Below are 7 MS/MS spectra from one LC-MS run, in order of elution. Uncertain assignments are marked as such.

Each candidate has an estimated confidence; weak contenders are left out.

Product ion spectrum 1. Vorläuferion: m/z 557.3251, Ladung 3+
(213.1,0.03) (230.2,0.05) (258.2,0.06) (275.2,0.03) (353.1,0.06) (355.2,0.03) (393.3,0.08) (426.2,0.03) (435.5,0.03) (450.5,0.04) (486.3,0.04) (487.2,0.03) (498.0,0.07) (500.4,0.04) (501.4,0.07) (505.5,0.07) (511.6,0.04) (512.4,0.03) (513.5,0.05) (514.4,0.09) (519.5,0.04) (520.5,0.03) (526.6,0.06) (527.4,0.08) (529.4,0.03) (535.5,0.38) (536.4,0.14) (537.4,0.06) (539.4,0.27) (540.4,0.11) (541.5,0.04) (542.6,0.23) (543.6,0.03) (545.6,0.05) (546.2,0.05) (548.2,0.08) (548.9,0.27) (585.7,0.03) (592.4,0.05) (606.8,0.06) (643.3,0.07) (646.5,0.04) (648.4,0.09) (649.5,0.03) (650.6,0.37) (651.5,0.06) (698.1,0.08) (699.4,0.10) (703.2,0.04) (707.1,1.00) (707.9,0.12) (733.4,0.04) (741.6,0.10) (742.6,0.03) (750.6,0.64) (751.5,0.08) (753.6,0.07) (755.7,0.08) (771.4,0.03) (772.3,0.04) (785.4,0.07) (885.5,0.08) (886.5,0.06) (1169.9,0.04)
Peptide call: [Carbamidomethyl]-ISLSIRATQAAPEKK
Match confidence: 0.80
Runners-up: other [0.20]
Peak labels:
(213.1,0.03)[n/a] (230.2,0.05)[a2] (258.2,0.06)[n/a] (275.2,0.03)[y2] (353.1,0.06)[n/a] (355.2,0.03)[n/a] (393.3,0.08)[n/a] (426.2,0.03)[n/a] (435.5,0.03)[n/a] (450.5,0.04)[b8²⁺] (486.3,0.04)[n/a] (487.2,0.03)[n/a] (498.0,0.07)[n/a] (500.4,0.04)[n/a] (501.4,0.07)[y4] (505.5,0.07)[n/a] (511.6,0.04)[n/a] (512.4,0.03)[n/a] (513.5,0.05)[n/a] (514.4,0.09)[b9²⁺] (519.5,0.04)[n/a] (520.5,0.03)[n/a] (526.6,0.06)[n/a] (527.4,0.08)[n/a] (529.4,0.03)[n/a] (535.5,0.38)[n/a] (536.4,0.14)[n/a] (537.4,0.06)[n/a] (539.4,0.27)[n/a] (540.4,0.11)[n/a] (541.5,0.04)[n/a] (542.6,0.23)[n/a] (543.6,0.03)[n/a] (545.6,0.05)[n/a] (546.2,0.05)[n/a] (548.2,0.08)[n/a] (548.9,0.27)[n/a] (585.7,0.03)[n/a] (592.4,0.05)[n/a] (606.8,0.06)[y11²⁺] (643.3,0.07)[y6] (646.5,0.04)[n/a] (648.4,0.09)[n/a] (649.5,0.03)[n/a] (650.6,0.37)[y12²⁺] (651.5,0.06)[n/a] (698.1,0.08)[n/a] (699.4,0.10)[a6] (703.2,0.04)[n/a] (707.1,1.00)[y13²⁺] (707.9,0.12)[n/a] (733.4,0.04)[n/a] (741.6,0.10)[y14-H2O²⁺] (742.6,0.03)[n/a] (750.6,0.64)[y14²⁺] (751.5,0.08)[n/a] (753.6,0.07)[n/a] (755.7,0.08)[n/a] (771.4,0.03)[y7] (772.3,0.04)[n/a] (785.4,0.07)[n/a] (885.5,0.08)[n/a] (886.5,0.06)[n/a] (1169.9,0.04)[b11]

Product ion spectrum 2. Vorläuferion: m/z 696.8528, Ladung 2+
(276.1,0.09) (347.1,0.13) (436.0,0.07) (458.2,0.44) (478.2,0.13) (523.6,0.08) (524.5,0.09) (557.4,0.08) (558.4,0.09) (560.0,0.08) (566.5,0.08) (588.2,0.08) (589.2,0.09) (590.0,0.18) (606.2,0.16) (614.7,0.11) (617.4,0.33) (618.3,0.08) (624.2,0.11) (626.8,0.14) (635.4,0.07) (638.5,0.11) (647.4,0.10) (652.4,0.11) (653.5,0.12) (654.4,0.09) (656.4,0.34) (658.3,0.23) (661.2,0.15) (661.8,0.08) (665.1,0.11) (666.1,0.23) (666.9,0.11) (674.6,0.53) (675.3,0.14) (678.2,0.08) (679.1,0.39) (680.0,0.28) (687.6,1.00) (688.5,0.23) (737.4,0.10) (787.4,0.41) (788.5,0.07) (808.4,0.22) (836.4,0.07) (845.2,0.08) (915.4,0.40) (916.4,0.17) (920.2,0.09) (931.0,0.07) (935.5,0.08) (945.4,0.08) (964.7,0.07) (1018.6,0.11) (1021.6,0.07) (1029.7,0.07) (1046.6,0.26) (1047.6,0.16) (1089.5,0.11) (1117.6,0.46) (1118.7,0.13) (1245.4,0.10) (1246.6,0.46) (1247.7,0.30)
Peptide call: [Carbamidomethyl]-LMRVTEQMAEK
Match confidence: 0.70
Runners-up: other [0.30]
Peak labels:
(276.1,0.09)[y2] (347.1,0.13)[y3] (436.0,0.07)[n/a] (458.2,0.44)[b3] (478.2,0.13)[y4] (523.6,0.08)[n/a] (524.5,0.09)[n/a] (557.4,0.08)[b4] (558.4,0.09)[n/a] (560.0,0.08)[n/a] (566.5,0.08)[n/a] (588.2,0.08)[y5-H2O] (589.2,0.09)[n/a] (590.0,0.18)[n/a] (606.2,0.16)[y5] (614.7,0.11)[n/a] (617.4,0.33)[n/a] (618.3,0.08)[n/a] (624.2,0.11)[n/a] (626.8,0.14)[n/a] (635.4,0.07)[n/a] (638.5,0.11)[n/a] (647.4,0.10)[n/a] (652.4,0.11)[n/a] (653.5,0.12)[n/a] (654.4,0.09)[n/a] (656.4,0.34)[n/a] (658.3,0.23)[b5] (661.2,0.15)[n/a] (661.8,0.08)[n/a] (665.1,0.11)[n/a] (666.1,0.23)[n/a] (666.9,0.11)[n/a] (674.6,0.53)[n/a] (675.3,0.14)[n/a] (678.2,0.08)[n/a] (679.1,0.39)[n/a] (680.0,0.28)[n/a] (687.6,1.00)[parent-H2O²⁺] (688.5,0.23)[n/a] (737.4,0.10)[n/a] (787.4,0.41)[b6] (788.5,0.07)[b6 M+1] (808.4,0.22)[n/a] (836.4,0.07)[y7] (845.2,0.08)[n/a] (915.4,0.40)[b7] (916.4,0.17)[b7 M+1] (920.2,0.09)[n/a] (931.0,0.07)[n/a] (935.5,0.08)[y8] (945.4,0.08)[n/a] (964.7,0.07)[n/a] (1018.6,0.11)[n/a] (1021.6,0.07)[n/a] (1029.7,0.07)[n/a] (1046.6,0.26)[b8] (1047.6,0.16)[b8 M+1] (1089.5,0.11)[a9] (1117.6,0.46)[b9] (1118.7,0.13)[b9 M+1] (1245.4,0.10)[n/a] (1246.6,0.46)[b10] (1247.7,0.30)[b10 M+1]

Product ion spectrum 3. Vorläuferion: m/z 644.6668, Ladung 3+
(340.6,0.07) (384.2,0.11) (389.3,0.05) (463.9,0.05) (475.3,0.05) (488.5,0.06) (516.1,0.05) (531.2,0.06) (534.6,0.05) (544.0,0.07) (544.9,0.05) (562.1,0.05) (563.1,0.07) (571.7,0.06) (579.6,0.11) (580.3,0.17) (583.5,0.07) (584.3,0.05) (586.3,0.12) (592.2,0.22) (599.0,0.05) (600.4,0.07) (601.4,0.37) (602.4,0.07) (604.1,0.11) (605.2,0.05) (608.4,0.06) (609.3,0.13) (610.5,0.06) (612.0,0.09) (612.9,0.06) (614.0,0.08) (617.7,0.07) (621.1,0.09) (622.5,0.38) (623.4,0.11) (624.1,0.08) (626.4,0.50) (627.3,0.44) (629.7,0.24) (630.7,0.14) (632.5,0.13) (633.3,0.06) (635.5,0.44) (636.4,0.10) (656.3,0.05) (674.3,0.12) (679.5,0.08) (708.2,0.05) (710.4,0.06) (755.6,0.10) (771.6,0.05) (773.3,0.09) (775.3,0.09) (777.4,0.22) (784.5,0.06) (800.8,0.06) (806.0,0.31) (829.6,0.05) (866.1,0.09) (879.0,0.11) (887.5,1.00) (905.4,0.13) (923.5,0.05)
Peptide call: SAYGPVVVAQNAK[Carbamyl]EAEQK
Match confidence: 0.40
Runners-up: other [0.60]
Peak labels:
(340.6,0.07)[n/a] (384.2,0.11)[n/a] (389.3,0.05)[n/a] (463.9,0.05)[n/a] (475.3,0.05)[y4] (488.5,0.06)[n/a] (516.1,0.05)[n/a] (531.2,0.06)[n/a] (534.6,0.05)[n/a] (544.0,0.07)[n/a] (544.9,0.05)[n/a] (562.1,0.05)[n/a] (563.1,0.07)[n/a] (571.7,0.06)[n/a] (579.6,0.11)[b12²⁺] (580.3,0.17)[y10²⁺] (583.5,0.07)[n/a] (584.3,0.05)[n/a] (586.3,0.12)[n/a] (592.2,0.22)[y16³⁺] (599.0,0.05)[n/a] (600.4,0.07)[n/a] (601.4,0.37)[n/a] (602.4,0.07)[n/a] (604.1,0.11)[y5] (605.2,0.05)[y5 M+1] (608.4,0.06)[n/a] (609.3,0.13)[n/a] (610.5,0.06)[n/a] (612.0,0.09)[n/a] (612.9,0.06)[n/a] (614.0,0.08)[n/a] (617.7,0.07)[n/a] (621.1,0.09)[n/a] (622.5,0.38)[n/a] (623.4,0.11)[n/a] (624.1,0.08)[n/a] (626.4,0.50)[n/a] (627.3,0.44)[n/a] (629.7,0.24)[y11²⁺] (630.7,0.14)[n/a] (632.5,0.13)[n/a] (633.3,0.06)[n/a] (635.5,0.44)[n/a] (636.4,0.10)[n/a] (656.3,0.05)[n/a] (674.3,0.12)[b7] (679.5,0.08)[y12²⁺] (708.2,0.05)[n/a] (710.4,0.06)[n/a] (755.6,0.10)[n/a] (771.6,0.05)[n/a] (773.3,0.09)[b8] (775.3,0.09)[y6] (777.4,0.22)[y14²⁺] (784.5,0.06)[n/a] (800.8,0.06)[n/a] (806.0,0.31)[y15²⁺] (829.6,0.05)[n/a] (866.1,0.09)[n/a] (879.0,0.11)[n/a] (887.5,1.00)[y16²⁺] (905.4,0.13)[n/a] (923.5,0.05)[n/a]

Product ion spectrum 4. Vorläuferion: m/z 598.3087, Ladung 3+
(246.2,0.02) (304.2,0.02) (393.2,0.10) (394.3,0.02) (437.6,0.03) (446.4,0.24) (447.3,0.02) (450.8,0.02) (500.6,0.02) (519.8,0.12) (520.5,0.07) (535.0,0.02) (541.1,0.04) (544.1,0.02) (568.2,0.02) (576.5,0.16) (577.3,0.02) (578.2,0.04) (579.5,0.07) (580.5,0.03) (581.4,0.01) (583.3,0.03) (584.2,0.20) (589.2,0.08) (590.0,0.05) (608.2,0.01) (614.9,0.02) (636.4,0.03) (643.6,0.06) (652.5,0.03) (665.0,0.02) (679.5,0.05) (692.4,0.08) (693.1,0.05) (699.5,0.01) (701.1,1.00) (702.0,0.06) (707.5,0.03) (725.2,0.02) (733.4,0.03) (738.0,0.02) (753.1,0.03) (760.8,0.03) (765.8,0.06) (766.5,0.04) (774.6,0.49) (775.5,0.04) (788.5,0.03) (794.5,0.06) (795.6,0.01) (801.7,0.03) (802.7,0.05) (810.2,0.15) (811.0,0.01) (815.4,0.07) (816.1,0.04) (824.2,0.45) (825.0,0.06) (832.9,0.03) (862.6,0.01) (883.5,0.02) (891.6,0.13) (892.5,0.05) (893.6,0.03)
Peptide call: [Carbamyl]-ERAC[Carbamidomethyl]RLAVSAGADFVK
Match confidence: 0.80
Runners-up: other [0.20]
Peak labels:
(246.2,0.02)[n/a] (304.2,0.02)[n/a] (393.2,0.10)[y3] (394.3,0.02)[y3 M+1] (437.6,0.03)[n/a] (446.4,0.24)[n/a] (447.3,0.02)[n/a] (450.8,0.02)[n/a] (500.6,0.02)[n/a] (519.8,0.12)[n/a] (520.5,0.07)[n/a] (535.0,0.02)[n/a] (541.1,0.04)[n/a] (544.1,0.02)[n/a] (568.2,0.02)[n/a] (576.5,0.16)[n/a] (577.3,0.02)[n/a] (578.2,0.04)[n/a] (579.5,0.07)[n/a] (580.5,0.03)[n/a] (581.4,0.01)[n/a] (583.3,0.03)[n/a] (584.2,0.20)[n/a] (589.2,0.08)[n/a] (590.0,0.05)[n/a] (608.2,0.01)[n/a] (614.9,0.02)[n/a] (636.4,0.03)[y6] (643.6,0.06)[n/a] (652.5,0.03)[n/a] (665.0,0.02)[n/a] (679.5,0.05)[n/a] (692.4,0.08)[n/a] (693.1,0.05)[n/a] (699.5,0.01)[n/a] (701.1,1.00)[b13²⁺] (702.0,0.06)[n/a] (707.5,0.03)[y7] (725.2,0.02)[n/a] (733.4,0.03)[n/a] (738.0,0.02)[n/a] (753.1,0.03)[n/a] (760.8,0.03)[n/a] (765.8,0.06)[n/a] (766.5,0.04)[n/a] (774.6,0.49)[b14²⁺] (775.5,0.04)[n/a] (788.5,0.03)[n/a] (794.5,0.06)[y8] (795.6,0.01)[y8 M+1] (801.7,0.03)[n/a] (802.7,0.05)[n/a] (810.2,0.15)[n/a] (811.0,0.01)[n/a] (815.4,0.07)[n/a] (816.1,0.04)[n/a] (824.2,0.45)[b15²⁺] (825.0,0.06)[n/a] (832.9,0.03)[n/a] (862.6,0.01)[n/a] (883.5,0.02)[n/a] (891.6,0.13)[n/a] (892.5,0.05)[n/a] (893.6,0.03)[n/a]

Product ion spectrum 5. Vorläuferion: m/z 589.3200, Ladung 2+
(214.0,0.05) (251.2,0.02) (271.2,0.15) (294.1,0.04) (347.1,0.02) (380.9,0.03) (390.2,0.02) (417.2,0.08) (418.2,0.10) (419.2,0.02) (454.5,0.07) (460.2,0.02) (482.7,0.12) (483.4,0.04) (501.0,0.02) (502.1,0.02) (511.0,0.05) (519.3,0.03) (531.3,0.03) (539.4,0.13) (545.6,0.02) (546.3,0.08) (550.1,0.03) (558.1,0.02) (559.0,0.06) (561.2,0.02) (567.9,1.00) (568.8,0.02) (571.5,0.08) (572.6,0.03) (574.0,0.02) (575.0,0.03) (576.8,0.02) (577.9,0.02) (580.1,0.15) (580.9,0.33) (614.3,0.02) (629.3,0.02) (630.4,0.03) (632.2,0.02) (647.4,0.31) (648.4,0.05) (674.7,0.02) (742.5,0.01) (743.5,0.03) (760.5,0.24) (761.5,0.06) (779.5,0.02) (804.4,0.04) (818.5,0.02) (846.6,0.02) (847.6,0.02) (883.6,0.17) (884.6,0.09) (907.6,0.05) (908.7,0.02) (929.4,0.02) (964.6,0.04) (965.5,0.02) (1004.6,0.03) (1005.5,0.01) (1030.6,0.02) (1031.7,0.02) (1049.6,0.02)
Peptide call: [Carbamyl]-GLGFITENRK
Match confidence: 0.90
Peak labels:
(214.0,0.05)[n/a] (251.2,0.02)[n/a] (271.2,0.15)[b3] (294.1,0.04)[n/a] (347.1,0.02)[n/a] (380.9,0.03)[y6²⁺] (390.2,0.02)[a4] (417.2,0.08)[y3] (418.2,0.10)[b4] (419.2,0.02)[b4 M+1] (454.5,0.07)[n/a] (460.2,0.02)[n/a] (482.7,0.12)[y8²⁺] (483.4,0.04)[n/a] (501.0,0.02)[n/a] (502.1,0.02)[n/a] (511.0,0.05)[n/a] (519.3,0.03)[n/a] (531.3,0.03)[b5] (539.4,0.13)[y9²⁺] (545.6,0.02)[n/a] (546.3,0.08)[y4] (550.1,0.03)[n/a] (558.1,0.02)[n/a] (559.0,0.06)[n/a] (561.2,0.02)[n/a] (567.9,1.00)[n/a] (568.8,0.02)[n/a] (571.5,0.08)[n/a] (572.6,0.03)[n/a] (574.0,0.02)[n/a] (575.0,0.03)[n/a] (576.8,0.02)[n/a] (577.9,0.02)[n/a] (580.1,0.15)[parent-H2O²⁺] (580.9,0.33)[n/a] (614.3,0.02)[n/a] (629.3,0.02)[y5-H2O] (630.4,0.03)[y5-NH3] (632.2,0.02)[n/a] (647.4,0.31)[y5] (648.4,0.05)[y5 M+1] (674.7,0.02)[n/a] (742.5,0.01)[y6-H2O] (743.5,0.03)[n/a] (760.5,0.24)[y6] (761.5,0.06)[n/a] (779.5,0.02)[n/a] (804.4,0.04)[n/a] (818.5,0.02)[n/a] (846.6,0.02)[n/a] (847.6,0.02)[n/a] (883.6,0.17)[n/a] (884.6,0.09)[n/a] (907.6,0.05)[y7] (908.7,0.02)[y7 M+1] (929.4,0.02)[n/a] (964.6,0.04)[y8] (965.5,0.02)[y8 M+1] (1004.6,0.03)[n/a] (1005.5,0.01)[n/a] (1030.6,0.02)[n/a] (1031.7,0.02)[b9] (1049.6,0.02)[n/a]

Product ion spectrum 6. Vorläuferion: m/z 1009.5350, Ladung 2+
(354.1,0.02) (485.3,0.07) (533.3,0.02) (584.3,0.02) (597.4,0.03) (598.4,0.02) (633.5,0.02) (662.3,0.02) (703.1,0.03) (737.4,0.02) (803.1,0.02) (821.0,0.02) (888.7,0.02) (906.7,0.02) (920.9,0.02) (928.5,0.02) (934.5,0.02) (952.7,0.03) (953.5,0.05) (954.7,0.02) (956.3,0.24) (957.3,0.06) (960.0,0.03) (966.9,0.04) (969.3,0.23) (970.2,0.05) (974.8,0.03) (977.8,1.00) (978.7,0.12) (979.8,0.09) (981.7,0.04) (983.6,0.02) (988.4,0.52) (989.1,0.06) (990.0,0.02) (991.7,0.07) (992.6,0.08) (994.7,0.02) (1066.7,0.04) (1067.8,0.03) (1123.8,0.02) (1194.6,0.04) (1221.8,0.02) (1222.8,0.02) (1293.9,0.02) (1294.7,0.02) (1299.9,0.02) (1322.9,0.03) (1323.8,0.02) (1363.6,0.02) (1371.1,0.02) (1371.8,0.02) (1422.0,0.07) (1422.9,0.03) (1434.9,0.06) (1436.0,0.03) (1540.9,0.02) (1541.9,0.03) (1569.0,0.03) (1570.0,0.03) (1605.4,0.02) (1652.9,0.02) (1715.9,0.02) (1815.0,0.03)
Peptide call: [Carbamyl]-GANQAVAAARLGAQVFM[Oxidation]VGK
Match confidence: 0.30
Runners-up: other [0.70]
Peak labels:
(354.1,0.02)[n/a] (485.3,0.07)[b5] (533.3,0.02)[n/a] (584.3,0.02)[b6] (597.4,0.03)[y5] (598.4,0.02)[n/a] (633.5,0.02)[n/a] (662.3,0.02)[n/a] (703.1,0.03)[n/a] (737.4,0.02)[n/a] (803.1,0.02)[n/a] (821.0,0.02)[n/a] (888.7,0.02)[n/a] (906.7,0.02)[n/a] (920.9,0.02)[n/a] (928.5,0.02)[n/a] (934.5,0.02)[n/a] (952.7,0.03)[y9] (953.5,0.05)[b10] (954.7,0.02)[b10 M+1] (956.3,0.24)[n/a] (957.3,0.06)[n/a] (960.0,0.03)[n/a] (966.9,0.04)[n/a] (969.3,0.23)[n/a] (970.2,0.05)[n/a] (974.8,0.03)[n/a] (977.8,1.00)[n/a] (978.7,0.12)[n/a] (979.8,0.09)[n/a] (981.7,0.04)[n/a] (983.6,0.02)[n/a] (988.4,0.52)[n/a] (989.1,0.06)[n/a] (990.0,0.02)[n/a] (991.7,0.07)[n/a] (992.6,0.08)[n/a] (994.7,0.02)[n/a] (1066.7,0.04)[b11] (1067.8,0.03)[b11 M+1] (1123.8,0.02)[b12] (1194.6,0.04)[b13] (1221.8,0.02)[n/a] (1222.8,0.02)[n/a] (1293.9,0.02)[n/a] (1294.7,0.02)[n/a] (1299.9,0.02)[n/a] (1322.9,0.03)[b14] (1323.8,0.02)[b14 M+1] (1363.6,0.02)[n/a] (1371.1,0.02)[n/a] (1371.8,0.02)[n/a] (1422.0,0.07)[b15] (1422.9,0.03)[b15 M+1] (1434.9,0.06)[y14] (1436.0,0.03)[y14 M+1] (1540.9,0.02)[a16] (1541.9,0.03)[n/a] (1569.0,0.03)[b16] (1570.0,0.03)[b16 M+1] (1605.4,0.02)[n/a] (1652.9,0.02)[n/a] (1715.9,0.02)[b17] (1815.0,0.03)[b18]

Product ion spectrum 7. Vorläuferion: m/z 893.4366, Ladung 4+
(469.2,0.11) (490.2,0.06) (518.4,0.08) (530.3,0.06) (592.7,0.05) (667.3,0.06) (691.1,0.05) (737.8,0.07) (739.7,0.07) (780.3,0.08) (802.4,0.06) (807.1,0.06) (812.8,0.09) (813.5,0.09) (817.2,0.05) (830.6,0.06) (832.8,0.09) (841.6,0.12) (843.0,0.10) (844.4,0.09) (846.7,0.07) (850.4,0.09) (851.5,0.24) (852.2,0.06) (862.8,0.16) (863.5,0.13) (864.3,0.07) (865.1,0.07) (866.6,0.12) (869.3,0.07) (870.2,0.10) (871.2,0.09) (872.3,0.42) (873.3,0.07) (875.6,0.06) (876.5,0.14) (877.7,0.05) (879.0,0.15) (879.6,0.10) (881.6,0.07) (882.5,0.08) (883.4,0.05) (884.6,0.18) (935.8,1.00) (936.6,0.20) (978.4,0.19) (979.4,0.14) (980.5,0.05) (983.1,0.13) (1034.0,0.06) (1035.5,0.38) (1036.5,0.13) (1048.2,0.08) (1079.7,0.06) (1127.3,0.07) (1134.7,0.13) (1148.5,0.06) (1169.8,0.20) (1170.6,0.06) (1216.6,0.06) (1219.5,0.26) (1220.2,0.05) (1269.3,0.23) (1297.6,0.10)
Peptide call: no confident match

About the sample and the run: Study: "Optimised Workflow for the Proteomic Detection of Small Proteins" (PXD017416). Derived from Bacillus subtilis subsp. subtilis str. 168. The sample: strain: 168 trp+; material: cells; extract: Lys-C digest; method: LTQ Orbitrap Elite, CID. Precursors were fragmented using CID. Fragment m/z values are accurate only to about 0.5.